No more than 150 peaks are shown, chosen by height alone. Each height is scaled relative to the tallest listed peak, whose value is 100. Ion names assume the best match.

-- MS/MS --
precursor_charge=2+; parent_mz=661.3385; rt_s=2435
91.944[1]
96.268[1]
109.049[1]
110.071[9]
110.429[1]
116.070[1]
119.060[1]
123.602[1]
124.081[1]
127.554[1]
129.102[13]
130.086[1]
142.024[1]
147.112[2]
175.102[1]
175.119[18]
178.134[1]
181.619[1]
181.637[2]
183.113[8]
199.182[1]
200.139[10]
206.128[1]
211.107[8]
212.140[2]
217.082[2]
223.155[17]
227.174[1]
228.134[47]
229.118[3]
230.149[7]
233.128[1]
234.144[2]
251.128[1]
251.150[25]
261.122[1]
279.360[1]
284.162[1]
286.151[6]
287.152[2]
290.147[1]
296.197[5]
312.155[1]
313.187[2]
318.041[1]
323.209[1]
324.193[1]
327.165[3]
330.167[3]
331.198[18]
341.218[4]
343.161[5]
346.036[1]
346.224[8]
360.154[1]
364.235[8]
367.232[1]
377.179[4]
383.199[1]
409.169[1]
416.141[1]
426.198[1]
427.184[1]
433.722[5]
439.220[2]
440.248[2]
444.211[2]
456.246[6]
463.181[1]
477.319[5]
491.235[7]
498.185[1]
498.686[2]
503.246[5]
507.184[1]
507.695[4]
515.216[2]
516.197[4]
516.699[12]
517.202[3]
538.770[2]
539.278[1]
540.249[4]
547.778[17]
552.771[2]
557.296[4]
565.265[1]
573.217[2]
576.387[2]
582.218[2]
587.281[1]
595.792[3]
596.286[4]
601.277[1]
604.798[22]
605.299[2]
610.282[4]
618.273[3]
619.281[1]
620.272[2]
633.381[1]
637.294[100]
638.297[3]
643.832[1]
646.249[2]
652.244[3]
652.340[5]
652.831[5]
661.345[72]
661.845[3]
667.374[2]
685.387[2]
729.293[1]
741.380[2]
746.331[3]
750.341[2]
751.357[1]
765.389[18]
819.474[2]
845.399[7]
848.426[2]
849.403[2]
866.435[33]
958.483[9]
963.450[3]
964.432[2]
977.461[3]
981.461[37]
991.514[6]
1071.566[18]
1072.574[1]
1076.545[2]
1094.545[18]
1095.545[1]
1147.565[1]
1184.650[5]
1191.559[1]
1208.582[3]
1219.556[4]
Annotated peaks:
637.29 → y5
661.35 → precursor 2+
228.13 → b2
981.46 → y8
866.44 → y7
604.80 → y10 2+
765.39 → y6
1094.55 → y9
175.12 → y1
547.78 → y9 2+
200.14 → a2
211.11 → b2-NH3
230.15 → int TK
491.24 → y8 2+
456.25 → b4
433.72 → y7 2+
652.83 → precursor-NH3 2+
652.34 → precursor-H2O 2+
343.16 → int NLD
596.29 → y10-NH3 2+
341.22 → b3
557.30 → b5
377.18 → y3
963.45 → y8-H2O
661.85 → precursor 2+ isotope
330.17 → int LDT
638.30 → y5 isotope
1208.58 → y10
229.12 → int LD
595.79 → y10-H2O 2+
444.21 → int NLDT
217.08 → int DT
212.14 → int TK-H2O
620.27 → y5-NH3
605.30 → y10 2+ isotope
667.37 → b6-H2O
439.22 → b4-NH3
964.43 → y8-NH3
685.39 → b6
1076.55 → y9-H2O
848.43 → y7-H2O
538.77 → y9-H2O 2+
849.40 → y7-NH3
1095.55 → y9 isotope
233.13 → int PY-CO
290.15 → y2
1147.57 → b10
383.20 → y6 2+
312.16 → int LDT-H2O
1191.56 → y10-NH3
261.12 → int PY
360.15 → y3-NH3
323.21 → b3-H2O
324.19 → b3-NH3
463.18 → int PYSD
Candidate sequences:
#1 LNLDTKPYSDR (confidence 0.99)
Elemental formula: C57H92N16O20
Specificity: one end was not made by the enzyme
Order not shown by the fragments: P7-Y8

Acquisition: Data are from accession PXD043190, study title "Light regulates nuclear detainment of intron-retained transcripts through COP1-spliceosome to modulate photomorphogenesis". organism=Arabidopsis thaliana. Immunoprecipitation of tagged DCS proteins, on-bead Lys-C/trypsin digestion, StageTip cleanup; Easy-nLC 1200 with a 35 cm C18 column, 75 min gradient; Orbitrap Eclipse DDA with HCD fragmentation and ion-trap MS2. Sample details: genotype: DCS1 overexpression (YFP tag); treatment: immunoprecipitation bait DCS1 (YFP tag). Cleaved with trypsin. Fragmentation method: HCD.